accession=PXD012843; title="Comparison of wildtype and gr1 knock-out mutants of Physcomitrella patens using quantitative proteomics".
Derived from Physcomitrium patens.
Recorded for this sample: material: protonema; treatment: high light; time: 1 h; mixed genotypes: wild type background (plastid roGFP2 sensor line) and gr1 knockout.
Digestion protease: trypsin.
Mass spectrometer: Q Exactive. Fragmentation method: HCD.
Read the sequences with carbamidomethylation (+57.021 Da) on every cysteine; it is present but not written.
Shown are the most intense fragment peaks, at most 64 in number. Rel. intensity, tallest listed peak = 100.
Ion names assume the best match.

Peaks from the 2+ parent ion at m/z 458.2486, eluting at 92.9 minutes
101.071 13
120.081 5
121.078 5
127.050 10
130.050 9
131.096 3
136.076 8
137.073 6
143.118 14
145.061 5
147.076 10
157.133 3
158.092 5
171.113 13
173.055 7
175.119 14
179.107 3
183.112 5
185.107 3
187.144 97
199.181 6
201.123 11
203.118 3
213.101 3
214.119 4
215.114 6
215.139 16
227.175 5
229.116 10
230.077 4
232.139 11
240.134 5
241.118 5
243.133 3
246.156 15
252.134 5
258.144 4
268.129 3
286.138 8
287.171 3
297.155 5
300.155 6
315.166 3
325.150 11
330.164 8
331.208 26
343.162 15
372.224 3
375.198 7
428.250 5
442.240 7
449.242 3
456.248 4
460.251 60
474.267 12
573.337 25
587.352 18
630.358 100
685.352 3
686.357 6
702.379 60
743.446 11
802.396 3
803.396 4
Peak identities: 143.12 [internal LG-CO], 145.06 [a2], 158.09 [y1-NH3], 171.11 [internal LG], 173.06 [b2], 175.12 [y1], 201.12 [internal DL-CO], 215.11 [y2-NH3], 215.14 [internal IE-CO], 229.12 [internal DL], 232.14 [y2], 243.13 [internal IE], 258.14 [a3], 268.13 [b3-H2O], 286.14 [b3], 287.17 [y5++], 300.16 [internal GIE], 315.17 [a4], 325.15 [b4-H2O], 331.21 [y3], 343.16 [b4], 372.22 [y7++], 428.25 [a5], 442.24 [y4-H2O], 449.24 [prec-H2O++], 456.25 [b5], 460.25 [y4], 573.34 [y5], 630.36 [y6], 743.45 [y7]
Match: GDLGIEVGR
Reliability: almost certain, 99%
Runners-up: none in contention
PTMs: none | Formula: C38H66N12O14 | Error: +0.5 ppm | Intensity explained: 53% | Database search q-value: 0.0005 | Neutral mass: 914.483 Da